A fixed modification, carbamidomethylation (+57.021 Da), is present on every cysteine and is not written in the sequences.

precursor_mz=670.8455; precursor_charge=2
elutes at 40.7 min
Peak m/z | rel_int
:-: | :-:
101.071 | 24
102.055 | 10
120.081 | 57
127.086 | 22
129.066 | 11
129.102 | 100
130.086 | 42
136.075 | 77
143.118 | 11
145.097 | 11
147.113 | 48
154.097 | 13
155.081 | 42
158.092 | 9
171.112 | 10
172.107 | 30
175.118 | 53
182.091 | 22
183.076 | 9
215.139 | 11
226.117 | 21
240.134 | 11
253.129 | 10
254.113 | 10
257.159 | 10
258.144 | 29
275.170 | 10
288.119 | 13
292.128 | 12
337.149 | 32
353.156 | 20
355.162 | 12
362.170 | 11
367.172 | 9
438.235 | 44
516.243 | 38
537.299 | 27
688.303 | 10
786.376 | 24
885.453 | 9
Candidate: QAATADFVVYQK
Conf.: fairly high, 90%
Mods: none
Chemical formula: C61H93N15O19
Monoisotopic mass: 1339.6772 Da
Error: -0.6 ppm
Backbone bonds with an ion: 4 of 11
Protein's organism: Phaeodactylum tricornutum
Residues whose order the peaks leave open: Q1-V8
Peak labels:
ion	m/z
a1+	101.07
Imm-F	120.08
y1-H2O+	129.10
y1-NH3+	130.09
Imm-Y	136.08
y1+	147.11
a2+	172.11
b2-H2O+	182.09
b2-NH3+	183.08
b3-H2O+	253.13
b3-NH3+	254.11
y2-H2O+	257.16
y2-NH3+	258.14
y2+	275.17
int(TAD)	288.12
int(YQ)	292.13
b4-NH3+	355.16
int(DFV)	362.17
y3+	438.24
y4+	537.30
b7-NH3+	688.30
b8-H2O+	786.38
b9-H2O+	885.45

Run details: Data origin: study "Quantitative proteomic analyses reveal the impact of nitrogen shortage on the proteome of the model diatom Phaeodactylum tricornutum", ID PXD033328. organism=Phaeodactylum tricornutum. Experimental condition: strain: Pt1 CCMP2561; material: cells; time: 7 days. Proteolysis was carried out with trypsin. Spectra from Q Exactive HF, fragmentation method HCD.